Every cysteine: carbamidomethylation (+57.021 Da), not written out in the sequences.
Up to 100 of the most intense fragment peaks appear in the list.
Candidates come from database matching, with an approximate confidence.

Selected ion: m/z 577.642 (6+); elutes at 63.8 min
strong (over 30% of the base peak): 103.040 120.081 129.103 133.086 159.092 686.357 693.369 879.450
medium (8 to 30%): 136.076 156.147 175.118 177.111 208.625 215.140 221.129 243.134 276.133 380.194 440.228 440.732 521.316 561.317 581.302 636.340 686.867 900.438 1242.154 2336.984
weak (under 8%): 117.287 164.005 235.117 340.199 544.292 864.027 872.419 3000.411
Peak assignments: y1 +R = 175.118 | y4 +AFK = 521.316 | y5 +D = 636.340 | y6 +G = 693.369 | y7 +W = 879.450 | y7++ = 440.228 | y13++ = 686.357 | y15+++ +MK = 544.292 | y22++ = 1242.154 | b2 +LE = 243.134 | b3-H2O++ = 177.111 | a2 = 215.140 | int. FQ = 276.133 | int. KPGG = 340.199 | int. PGGPA = 380.194 | imm F = 120.081 | imm Y = 136.076 | imm W = 159.092
Candidate sequences:
1. LEKPPKEGVYELATFQMKPGGPALWGDAFKR - fairly confident, 90%
PTMs: none | Elemental formula: C161H246N40O43S | Calculated monoisotopic mass: 3459.8013 Da | Matched intensity: 52% | Bond coverage: 9 of 30 | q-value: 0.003 | Taxon: Homo sapiens | Measured neutral mass: 3459.808 Da | Order not fixed by the main ion series: L1-E2, K3-V9, Y10-Q16, M17-K18, P19-L24, A28-K30

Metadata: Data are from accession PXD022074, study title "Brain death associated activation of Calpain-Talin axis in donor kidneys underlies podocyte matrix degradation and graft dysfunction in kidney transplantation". Sampled organism(s): Homo sapiens. Recorded for this sample: run type: fraction series; material: kidney cortex biopsy, pooled; fraction: gel slice 19. Digestion enzyme: trypsin. What were the spectra measured on? Q Exactive HF.